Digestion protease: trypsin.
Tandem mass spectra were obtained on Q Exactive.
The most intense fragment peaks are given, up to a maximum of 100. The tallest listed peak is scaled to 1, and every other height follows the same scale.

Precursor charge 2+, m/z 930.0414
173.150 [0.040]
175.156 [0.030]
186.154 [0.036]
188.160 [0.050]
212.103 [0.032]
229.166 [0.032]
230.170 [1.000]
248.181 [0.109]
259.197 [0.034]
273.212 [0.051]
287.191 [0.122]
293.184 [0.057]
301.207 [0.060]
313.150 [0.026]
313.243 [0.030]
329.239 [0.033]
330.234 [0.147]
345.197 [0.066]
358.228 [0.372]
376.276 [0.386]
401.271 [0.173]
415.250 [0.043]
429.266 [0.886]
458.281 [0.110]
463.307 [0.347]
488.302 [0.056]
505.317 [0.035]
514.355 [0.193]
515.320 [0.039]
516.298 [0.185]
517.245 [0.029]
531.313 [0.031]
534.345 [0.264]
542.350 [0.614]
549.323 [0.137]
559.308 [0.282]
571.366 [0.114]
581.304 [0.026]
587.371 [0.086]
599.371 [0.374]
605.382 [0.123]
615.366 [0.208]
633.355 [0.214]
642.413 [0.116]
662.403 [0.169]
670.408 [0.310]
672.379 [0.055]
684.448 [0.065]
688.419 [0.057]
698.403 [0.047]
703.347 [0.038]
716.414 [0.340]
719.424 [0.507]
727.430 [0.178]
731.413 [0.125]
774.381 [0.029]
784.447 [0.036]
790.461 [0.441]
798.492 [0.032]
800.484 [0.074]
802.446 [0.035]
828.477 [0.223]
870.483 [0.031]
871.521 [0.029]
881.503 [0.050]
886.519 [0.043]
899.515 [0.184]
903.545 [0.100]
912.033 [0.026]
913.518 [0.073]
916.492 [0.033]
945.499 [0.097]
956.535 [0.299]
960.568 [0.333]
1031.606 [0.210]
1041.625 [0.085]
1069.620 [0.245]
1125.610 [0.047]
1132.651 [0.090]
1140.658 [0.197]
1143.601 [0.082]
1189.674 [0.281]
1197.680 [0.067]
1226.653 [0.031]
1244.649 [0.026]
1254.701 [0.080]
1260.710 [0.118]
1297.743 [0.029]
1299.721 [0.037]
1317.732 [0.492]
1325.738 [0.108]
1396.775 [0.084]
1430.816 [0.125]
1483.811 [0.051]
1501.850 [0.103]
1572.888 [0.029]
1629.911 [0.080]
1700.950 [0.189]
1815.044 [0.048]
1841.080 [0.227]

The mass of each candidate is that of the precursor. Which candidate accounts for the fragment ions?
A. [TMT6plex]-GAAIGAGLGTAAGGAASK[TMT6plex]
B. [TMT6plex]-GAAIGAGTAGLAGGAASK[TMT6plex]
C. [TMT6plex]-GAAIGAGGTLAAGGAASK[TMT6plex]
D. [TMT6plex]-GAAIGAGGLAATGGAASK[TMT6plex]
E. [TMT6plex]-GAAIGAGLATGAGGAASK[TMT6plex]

Answer: B

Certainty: 99%
Fragment annotation: 230.170 is whole tag, 259.197 is a1+, 287.191 is b1+, 330.234 is a2+, 358.228 is b2+, 376.276 is y1+, 401.271 is a3+, 429.266 is b3+, 463.307 is y2+, 514.355 is a4+, 534.345 is y3+, 542.350 is b4+, 587.371 is y4-H2O+, 599.371 is b5+, 605.382 is y4+, 642.413 is a6+, 662.403 is y5+, 670.408 is b6+, 719.424 is y6+, 727.430 is b7+, 790.461 is y7+, 800.484 is a8+, 828.477 is b8+, 871.521 is a9+, 881.503 is b9-H2O+, 886.519 is y8-NH3+, 899.515 is b9+, 903.545 is y8+, 956.535 is b10+, 960.568 is y9+, 1031.606 is y10+, 1041.625 is a11+, 1069.620 is b11+, 1132.651 is y11+, 1140.658 is b12+, 1189.674 is y12+, 1197.680 is b13+, 1254.701 is b14+, 1260.710 is y13+, 1297.743 is a15+, 1299.721 is y14-H2O+, 1317.732 is y14+, 1325.738 is b15+, 1396.775 is b16+, 1430.816 is y15+, 1483.811 is b17+, 1501.850 is y16+, 1572.888 is y17+